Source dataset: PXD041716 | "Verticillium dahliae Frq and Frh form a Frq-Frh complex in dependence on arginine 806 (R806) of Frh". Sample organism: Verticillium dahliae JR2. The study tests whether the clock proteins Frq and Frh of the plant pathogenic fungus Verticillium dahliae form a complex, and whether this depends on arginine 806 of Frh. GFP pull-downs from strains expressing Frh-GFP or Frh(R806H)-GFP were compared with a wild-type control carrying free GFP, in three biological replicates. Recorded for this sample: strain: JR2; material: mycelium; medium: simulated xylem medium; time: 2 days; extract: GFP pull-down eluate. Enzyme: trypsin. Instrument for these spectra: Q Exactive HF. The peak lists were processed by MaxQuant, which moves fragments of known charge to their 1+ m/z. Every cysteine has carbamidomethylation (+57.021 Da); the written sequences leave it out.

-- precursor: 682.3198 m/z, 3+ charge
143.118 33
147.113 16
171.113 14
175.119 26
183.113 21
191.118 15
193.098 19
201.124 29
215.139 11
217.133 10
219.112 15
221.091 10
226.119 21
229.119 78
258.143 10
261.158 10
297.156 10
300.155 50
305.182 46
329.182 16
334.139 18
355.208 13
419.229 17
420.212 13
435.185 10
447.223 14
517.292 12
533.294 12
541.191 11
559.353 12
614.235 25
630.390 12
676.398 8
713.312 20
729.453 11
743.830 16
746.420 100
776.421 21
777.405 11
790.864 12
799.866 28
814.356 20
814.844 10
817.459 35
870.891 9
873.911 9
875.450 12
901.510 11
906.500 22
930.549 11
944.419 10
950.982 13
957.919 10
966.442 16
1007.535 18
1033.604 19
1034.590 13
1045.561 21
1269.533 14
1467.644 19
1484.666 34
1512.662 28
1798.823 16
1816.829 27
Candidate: IDAFIANAGATADSGVIDGTK + a calcium ion in place of two protons (+37.947 Da) (site open) (0.40)
Matched peaks:
147.113  y1
305.182  y3
420.212  y4
533.294  y5
776.421  y8
799.866  y17^2+
1816.829  y19
966.442  y20^2+
229.119  b2
300.155  b3
447.223  b4
1269.533  b13
1512.662  b16
258.143  y5-H2O^2+
1467.644  y16-H2O
790.864  y17-H2O^2+
1798.823  y19-H2O
957.919  y20-NH3^2+
201.124  a2
419.229  a4
1484.666  a16
334.139  internal-DAF